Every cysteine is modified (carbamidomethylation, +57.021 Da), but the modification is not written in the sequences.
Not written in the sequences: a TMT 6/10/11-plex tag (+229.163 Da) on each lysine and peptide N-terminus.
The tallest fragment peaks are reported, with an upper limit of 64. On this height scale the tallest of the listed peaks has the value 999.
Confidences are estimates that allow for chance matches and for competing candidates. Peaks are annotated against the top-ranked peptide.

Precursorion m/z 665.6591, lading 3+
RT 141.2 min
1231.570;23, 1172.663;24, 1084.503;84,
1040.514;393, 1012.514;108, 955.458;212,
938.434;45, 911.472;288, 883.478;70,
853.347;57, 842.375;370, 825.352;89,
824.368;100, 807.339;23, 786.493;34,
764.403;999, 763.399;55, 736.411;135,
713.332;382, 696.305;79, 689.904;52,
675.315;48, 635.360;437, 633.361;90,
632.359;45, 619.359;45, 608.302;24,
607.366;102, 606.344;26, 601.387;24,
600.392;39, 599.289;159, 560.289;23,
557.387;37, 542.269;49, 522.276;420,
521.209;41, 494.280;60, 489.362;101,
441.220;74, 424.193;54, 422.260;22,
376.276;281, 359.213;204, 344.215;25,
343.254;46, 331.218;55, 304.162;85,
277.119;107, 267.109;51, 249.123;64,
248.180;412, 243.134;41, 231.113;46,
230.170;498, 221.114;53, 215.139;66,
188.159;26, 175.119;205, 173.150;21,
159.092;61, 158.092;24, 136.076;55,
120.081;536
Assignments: 120.081 imm. F, 136.076 imm. Y, 158.092 y1-NH3, 175.119 y1, 215.139 int LE-CO, 221.114 y3 2+, 230.170 tag ion, 243.134 int LE, 249.123 int EF-CO, 267.109 int HE, 277.119 int EF, 304.162 y2, 331.218 a1, 359.213 b1, 424.193 y3-NH3, 441.220 y3, 494.280 a2, 522.276 b2, 542.269 y4, 599.289 y5, 607.366 a3, 635.360 b3, 696.305 y6-NH3, 713.332 y6, 736.411 a4, 764.403 b4, 824.368 y7-H2O, 825.352 y7-NH3, 842.375 y7, 883.478 a5, 911.472 b5, 938.434 y8-NH3, 955.458 y8, 1012.514 a6, 1040.514 b6, 1084.503 y9, 1231.570 y10
Peptide candidates: {"EYLEFEIENGTHER": "99%"}
Mods: only the fixed ones
Theoretical neutral mass: 1993.9584 Da
Precursor mass error: -1.5 ppm
Share of listed intensity explained: 80%
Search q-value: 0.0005
Protein: Pre-mRNA-processing factor 39 (PRPF39, Q86UA1)
Residues: 358-371
Neutral mass: 1993.955 Da

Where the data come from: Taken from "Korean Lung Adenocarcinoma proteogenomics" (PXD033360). The biological material was derived from Homo sapiens. Experimental condition: material: lung tissue; clinical group: never-smoker lung adenocarcinoma without EGFR or ALK alteration; extract: tryptic peptides, high-pH reversed-phase fraction, global proteome; fraction: 12. Protease used: trypsin. These are HCD spectra acquired on Q Exactive.